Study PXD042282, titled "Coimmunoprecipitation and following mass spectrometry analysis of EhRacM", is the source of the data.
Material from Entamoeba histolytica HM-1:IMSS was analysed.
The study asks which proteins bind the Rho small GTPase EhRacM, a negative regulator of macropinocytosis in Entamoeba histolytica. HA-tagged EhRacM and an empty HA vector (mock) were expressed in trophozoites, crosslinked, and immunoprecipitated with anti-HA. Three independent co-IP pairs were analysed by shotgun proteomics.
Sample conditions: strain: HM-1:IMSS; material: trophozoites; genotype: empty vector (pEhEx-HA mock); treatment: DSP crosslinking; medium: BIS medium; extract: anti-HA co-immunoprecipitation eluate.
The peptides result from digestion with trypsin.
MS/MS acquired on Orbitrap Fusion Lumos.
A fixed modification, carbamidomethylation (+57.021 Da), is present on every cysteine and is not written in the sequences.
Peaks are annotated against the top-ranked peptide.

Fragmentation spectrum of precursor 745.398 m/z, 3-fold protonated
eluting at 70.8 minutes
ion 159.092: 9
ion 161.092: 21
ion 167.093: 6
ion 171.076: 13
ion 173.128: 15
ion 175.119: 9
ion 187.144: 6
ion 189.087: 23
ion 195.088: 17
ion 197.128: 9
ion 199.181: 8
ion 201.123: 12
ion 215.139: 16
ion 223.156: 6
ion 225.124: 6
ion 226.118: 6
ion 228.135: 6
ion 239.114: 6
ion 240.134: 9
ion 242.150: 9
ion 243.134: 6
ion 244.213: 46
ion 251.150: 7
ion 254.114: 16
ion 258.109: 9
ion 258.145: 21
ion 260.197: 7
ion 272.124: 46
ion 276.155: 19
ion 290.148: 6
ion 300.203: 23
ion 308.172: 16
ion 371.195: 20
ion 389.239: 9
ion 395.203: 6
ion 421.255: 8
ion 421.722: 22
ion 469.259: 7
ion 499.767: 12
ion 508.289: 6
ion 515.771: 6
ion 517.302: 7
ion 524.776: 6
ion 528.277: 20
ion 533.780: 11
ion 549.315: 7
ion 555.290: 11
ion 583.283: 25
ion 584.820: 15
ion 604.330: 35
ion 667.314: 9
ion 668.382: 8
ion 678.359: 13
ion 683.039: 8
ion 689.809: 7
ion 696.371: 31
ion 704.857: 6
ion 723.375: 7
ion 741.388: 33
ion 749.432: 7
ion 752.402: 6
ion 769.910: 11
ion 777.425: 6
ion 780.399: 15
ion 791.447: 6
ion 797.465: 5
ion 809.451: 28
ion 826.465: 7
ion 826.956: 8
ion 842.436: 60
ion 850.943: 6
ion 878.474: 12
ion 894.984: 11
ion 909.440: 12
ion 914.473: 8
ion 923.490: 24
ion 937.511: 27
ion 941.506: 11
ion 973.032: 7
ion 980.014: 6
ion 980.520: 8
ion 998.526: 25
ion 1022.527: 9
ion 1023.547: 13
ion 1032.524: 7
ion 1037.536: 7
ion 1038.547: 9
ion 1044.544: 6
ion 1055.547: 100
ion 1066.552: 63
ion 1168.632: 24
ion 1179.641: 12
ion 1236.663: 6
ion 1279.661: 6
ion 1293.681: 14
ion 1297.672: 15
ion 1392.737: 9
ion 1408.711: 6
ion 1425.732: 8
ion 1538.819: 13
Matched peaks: 276.16 is y2; 389.24 is y3; 517.30 is y4; 604.33 is y5; 741.39 is y6; 371.20 is y6^2+; 842.44 is y7; 421.72 is y7^2+; 941.51 is y8; 998.53 is y9; 499.77 is y9^2+; 1055.55 is y10; 528.28 is y10^2+; 1168.63 is y11; 584.82 is y11^2+; 1297.67 is y12; 1425.73 is y13; 1538.82 is y14; 769.91 is y14^2+; 894.98 is y16^2+; 973.03 is y18^2+; 1023.55 is y19^2+; 189.09 is b2; 583.28 is b6; 696.37 is b7; 809.45 is b8; 937.51 is b9; 469.26 is b9^2+; 1066.55 is b10; 533.78 is b10^2+; 1179.64 is b11; 1236.66 is b12; 1293.68 is b13; 1392.74 is b14; 980.01 is b19^2+; 1044.54 is b20^2+; 258.15 is y2-H2O; 723.38 is y6-H2O; 980.52 is y9-H2O; 1037.54 is y10-H2O; 1279.66 is y12-H2O; 1408.71 is y13-NH3; 704.86 is y13-NH3^2+; 171.08 is b2-H2O; 272.12 is b3-H2O; 678.36 is b7-H2O; 791.45 is b8-H2O; 524.78 is b10-H2O^2+; 914.47 is b18-H2O^2+; 161.09 is a2; 555.29 is a6; 167.09 is int GH-CO; 173.13 is int TV-CO; 195.09 is int GH; 201.12 is int TV; 215.14 is int EL-CO; 223.16 is int HI-CO; 225.12 is int EL-H2O; 228.14 is int LGG; 239.11 is int TH; 242.15 is int LQ; 243.13 is int EL; 251.15 is int HI; 258.11 is int QE; 308.17 is int GHI; 395.20 is int TVGH; 421.26 is int GHIL; 1038.55 is y10-H2O M+1
Possible peptides: {"STTVGHILQELGGVTHSQIEK": "99%"}
Mods: none
Formula: C96H160N28O33
Monoisotopic mass: 2233.1703 Da
Bonds covered: 18 of 20
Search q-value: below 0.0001
Source protein: Elongation factor-1alpha, putative (EHI_044230, C4M785)